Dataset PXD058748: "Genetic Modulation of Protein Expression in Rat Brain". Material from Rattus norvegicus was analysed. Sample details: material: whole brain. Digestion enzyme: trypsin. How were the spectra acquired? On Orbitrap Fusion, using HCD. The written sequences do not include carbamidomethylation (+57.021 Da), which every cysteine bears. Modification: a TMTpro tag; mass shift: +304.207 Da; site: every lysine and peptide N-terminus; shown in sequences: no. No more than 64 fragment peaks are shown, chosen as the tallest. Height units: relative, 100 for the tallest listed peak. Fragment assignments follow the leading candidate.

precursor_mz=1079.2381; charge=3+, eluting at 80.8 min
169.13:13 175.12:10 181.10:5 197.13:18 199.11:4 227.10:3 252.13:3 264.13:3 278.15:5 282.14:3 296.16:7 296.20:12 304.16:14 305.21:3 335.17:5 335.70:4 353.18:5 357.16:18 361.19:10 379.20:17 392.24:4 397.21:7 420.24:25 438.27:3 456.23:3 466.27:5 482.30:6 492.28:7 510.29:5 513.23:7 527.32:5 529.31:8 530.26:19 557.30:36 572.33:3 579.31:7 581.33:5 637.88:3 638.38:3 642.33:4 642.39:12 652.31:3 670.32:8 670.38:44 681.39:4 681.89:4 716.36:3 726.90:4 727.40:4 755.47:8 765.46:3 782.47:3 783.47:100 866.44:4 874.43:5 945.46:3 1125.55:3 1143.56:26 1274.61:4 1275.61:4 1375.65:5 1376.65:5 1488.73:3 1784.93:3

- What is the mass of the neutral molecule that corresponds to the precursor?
  Applying (m/z − 1.00728) × 3 yields 3234.692 Da.

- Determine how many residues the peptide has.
  The peptide has 27 residues.

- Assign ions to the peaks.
  169.13 is PV-CO internal, 175.12 is y1, 181.10 is PT-H2O internal, 197.13 is PV internal, 199.11 is PT internal, 227.10 is PE internal, 278.15 is PPT-H2O internal, 296.16 is PPT internal, 296.20 is PVV internal, 304.16 is y2, 305.21 is whole tag, 335.70 is b3²⁺, 357.16 is CPV internal, 392.24 is b4²⁺, 397.21 is PPTT internal, 420.24 is b1, 456.23 is CPVV internal, 510.29 is PPTTI internal, 513.23 is y4-NH3, 529.31 is a2, 530.26 is y4, 557.30 is b2, 581.33 is b8-H2O²⁺, 637.88 is b9-H2O²⁺, 638.38 is b9-H2O²⁺+i, 642.39 is a3, 670.32 is PPTTIC internal, 670.38 is b3, 716.36 is y6, 726.90 is b10²⁺, 727.40 is b10²⁺+i, 755.47 is a4, 765.46 is b4-H2O, 783.47 is b4, 874.43 is y8, 945.46 is y9, 1125.55 is y11-H2O, 1143.56 is y11, 1274.61 is y12, 1275.61 is y12+i, 1375.65 is y13, 1376.65 is y13+i, 1488.73 is y14

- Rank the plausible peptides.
  * DHILPPTTICPVVLTMPTAGTSVPEER, almost certain

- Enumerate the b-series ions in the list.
  b1, b2, b3, b4 and b10.